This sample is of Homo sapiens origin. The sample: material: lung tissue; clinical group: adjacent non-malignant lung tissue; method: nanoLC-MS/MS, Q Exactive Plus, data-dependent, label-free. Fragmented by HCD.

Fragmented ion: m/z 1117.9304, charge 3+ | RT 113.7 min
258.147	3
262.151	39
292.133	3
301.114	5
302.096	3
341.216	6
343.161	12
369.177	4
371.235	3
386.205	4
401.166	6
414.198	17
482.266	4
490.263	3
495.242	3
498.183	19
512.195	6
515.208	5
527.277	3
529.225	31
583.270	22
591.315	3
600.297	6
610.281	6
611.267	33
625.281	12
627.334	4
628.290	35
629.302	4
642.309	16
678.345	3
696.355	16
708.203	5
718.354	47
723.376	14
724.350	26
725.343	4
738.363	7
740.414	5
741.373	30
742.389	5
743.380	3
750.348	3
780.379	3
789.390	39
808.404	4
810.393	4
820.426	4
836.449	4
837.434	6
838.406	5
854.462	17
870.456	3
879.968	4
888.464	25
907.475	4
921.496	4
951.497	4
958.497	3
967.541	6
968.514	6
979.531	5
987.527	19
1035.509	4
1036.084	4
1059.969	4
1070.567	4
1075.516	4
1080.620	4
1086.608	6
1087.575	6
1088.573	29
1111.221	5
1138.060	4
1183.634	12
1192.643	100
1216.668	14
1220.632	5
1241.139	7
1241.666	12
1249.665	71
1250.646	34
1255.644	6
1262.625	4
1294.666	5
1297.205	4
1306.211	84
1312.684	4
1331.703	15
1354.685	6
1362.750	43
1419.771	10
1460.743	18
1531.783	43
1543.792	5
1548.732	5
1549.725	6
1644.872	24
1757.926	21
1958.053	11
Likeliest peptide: VDADNLILNPDTLSLLIAEN[Deamidated]KTVVAPMLDSR
Reliability: confident, 99%
Alternatives: n/a
Mods: deamidation on N20; Chemical formula: C146H247N37O50S; Theoretical neutral mass: 3350.7643 Da; Precursor mass error: +1.5 ppm; Explained intensity: 73%; Bonds covered: 22 of 30; Protein match: Procollagen galactosyltransferase 1 (COLGALT1, Q8NBJ5); Taxon: Homo sapiens; Observed mass: 3350.769 Da; Order not fixed by the main ion series: V1-D4, P10-D11, S14-L15, P26-M27, L28-D29, S30-R31
Fragment annotation: 262.15 -> y(2) | 490.26 -> y(4) | 718.35 -> y(6) | 789.39 -> y(7) | 888.46 -> y(8) | 987.53 -> y(9) | 1088.57 -> y(10) | 1216.67 -> y(11) | 1331.70 -> y(12) | 1460.74 -> y(13) | 1531.78 -> y(14) | 1644.87 -> y(15) | 1757.93 -> y(16) | 1958.05 -> y(18) | 979.53 -> y(18)++ | 1036.08 -> y(19)++ | 1086.61 -> y(20)++ | 1192.64 -> y(22)++ | 1249.67 -> y(23)++ | 1306.21 -> y(24)++ | 1362.75 -> y(25)++ | 401.17 -> b(4) | 515.21 -> b(5) | 628.29 -> b(6) | 741.37 -> b(7) | 854.46 -> b(8) | 968.51 -> b(9) | 870.46 -> y(8)-H2O | 1070.57 -> y(10)-H2O | 1183.63 -> y(22)-H2O++ | 1241.14 -> y(23)-NH3++ | 1297.21 -> y(24)-H2O++ | 498.18 -> b(5)-NH3 | 610.28 -> b(6)-H2O | 611.27 -> b(6)-NH3 | 723.38 -> b(7)-H2O | 724.35 -> b(7)-NH3 | 836.45 -> b(8)-H2O | 837.43 -> b(8)-NH3 | 258.15 -> a(3) | 600.30 -> a(6) | 301.11 -> internal ADN | 302.10 -> internal DAD | 341.22 -> internal NLI | 343.16 -> internal DNL | 414.20 -> internal ADNL | 627.33 -> internal PDTLSL